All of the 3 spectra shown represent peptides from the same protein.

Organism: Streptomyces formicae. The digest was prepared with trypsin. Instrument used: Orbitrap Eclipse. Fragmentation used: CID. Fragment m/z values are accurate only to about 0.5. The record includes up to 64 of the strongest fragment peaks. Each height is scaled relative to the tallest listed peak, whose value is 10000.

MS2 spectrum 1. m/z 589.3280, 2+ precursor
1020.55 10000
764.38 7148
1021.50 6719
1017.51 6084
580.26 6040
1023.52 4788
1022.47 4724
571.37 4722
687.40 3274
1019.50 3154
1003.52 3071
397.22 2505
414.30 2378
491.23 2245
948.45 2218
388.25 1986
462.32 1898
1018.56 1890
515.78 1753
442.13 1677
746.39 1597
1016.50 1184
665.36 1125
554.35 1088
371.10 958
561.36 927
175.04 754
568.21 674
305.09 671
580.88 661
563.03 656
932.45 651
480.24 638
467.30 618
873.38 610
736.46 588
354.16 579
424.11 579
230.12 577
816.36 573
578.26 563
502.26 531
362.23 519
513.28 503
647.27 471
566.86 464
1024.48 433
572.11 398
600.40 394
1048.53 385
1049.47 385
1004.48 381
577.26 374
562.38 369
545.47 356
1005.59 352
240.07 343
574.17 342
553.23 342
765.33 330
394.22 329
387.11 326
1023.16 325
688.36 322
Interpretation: (+304.21)-GESSVPAAR
Confidence: 0.99
Close rivals: nothing close
What each peak is:
y1 175.04
y4 414.30
y5 513.28
y6 600.40
y7 687.40
y8 816.36
b1 362.23
b2 491.23
b3 578.26
b4 665.36
b5 764.38
b7 932.45
b8 1003.52
y4-NH3 397.22
b4-H2O 647.27
b5-H2O 746.39
a5 736.46
parent-H2O²⁺ 580.26
y7 M+1 688.36
b5 M+1 765.33
b8 M+1 1004.48

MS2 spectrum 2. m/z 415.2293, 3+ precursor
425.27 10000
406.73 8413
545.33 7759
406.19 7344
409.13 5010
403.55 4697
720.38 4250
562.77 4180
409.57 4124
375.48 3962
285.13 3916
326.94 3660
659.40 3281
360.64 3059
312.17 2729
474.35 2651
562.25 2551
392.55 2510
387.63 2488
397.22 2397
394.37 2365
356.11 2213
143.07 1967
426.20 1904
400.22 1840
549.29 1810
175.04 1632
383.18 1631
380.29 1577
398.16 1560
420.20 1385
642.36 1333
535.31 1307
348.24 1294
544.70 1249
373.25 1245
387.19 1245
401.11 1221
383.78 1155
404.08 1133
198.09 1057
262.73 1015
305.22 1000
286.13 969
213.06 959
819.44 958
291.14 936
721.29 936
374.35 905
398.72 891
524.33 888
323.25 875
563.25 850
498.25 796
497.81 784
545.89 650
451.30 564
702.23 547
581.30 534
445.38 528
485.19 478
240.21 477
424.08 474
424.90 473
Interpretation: (+304.21)-DENGVIHR
Confidence: 0.99
Close rivals: nothing close
What each peak is:
y1 175.04
y2 312.17
y3 425.27
y4 524.33
y4²⁺ 262.73
y5 581.30
y5²⁺ 291.14
y6²⁺ 348.24
b1 420.20
b2 549.29
b4 720.38
b4²⁺ 360.64
b5 819.44
b7²⁺ 535.31
b4-H2O 702.23
parent-H2O³⁺ 409.13
y3 M+1 426.20
b4 M+1 721.29

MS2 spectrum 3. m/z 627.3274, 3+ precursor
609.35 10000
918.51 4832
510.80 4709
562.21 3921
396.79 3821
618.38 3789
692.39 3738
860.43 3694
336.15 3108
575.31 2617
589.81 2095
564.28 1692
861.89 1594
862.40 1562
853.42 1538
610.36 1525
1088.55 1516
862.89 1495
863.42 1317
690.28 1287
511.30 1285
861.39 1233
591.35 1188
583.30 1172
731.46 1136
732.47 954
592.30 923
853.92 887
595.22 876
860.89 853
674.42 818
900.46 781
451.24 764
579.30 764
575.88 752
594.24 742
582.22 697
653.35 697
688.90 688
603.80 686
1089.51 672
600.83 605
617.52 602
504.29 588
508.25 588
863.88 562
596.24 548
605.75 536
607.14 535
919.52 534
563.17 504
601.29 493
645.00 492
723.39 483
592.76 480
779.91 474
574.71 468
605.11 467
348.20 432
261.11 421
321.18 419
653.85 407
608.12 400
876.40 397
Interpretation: (+304.21)-RSEDIDEGVASLER
Confidence: 0.99
Close rivals: nothing close
What each peak is:
y4 504.29
y5 575.31
y6 674.42
y7 731.46
y8 860.43
y10 1088.55
b4²⁺ 396.79
b6²⁺ 510.80
b8²⁺ 603.80
b9²⁺ 653.35
b10²⁺ 688.90
b13²⁺ 853.42
y10 M+1 1089.51

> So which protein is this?
Serine phosphatase RsbU, regulator of sigma subunit (KY5_3850c, A0A291QBC5).

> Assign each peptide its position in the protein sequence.
GESSVPAAR (31-39), DENGVIHR (323-330), RSEDIDEGVASLER (370-383).

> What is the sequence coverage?
Covered residues: 31/557 (6%).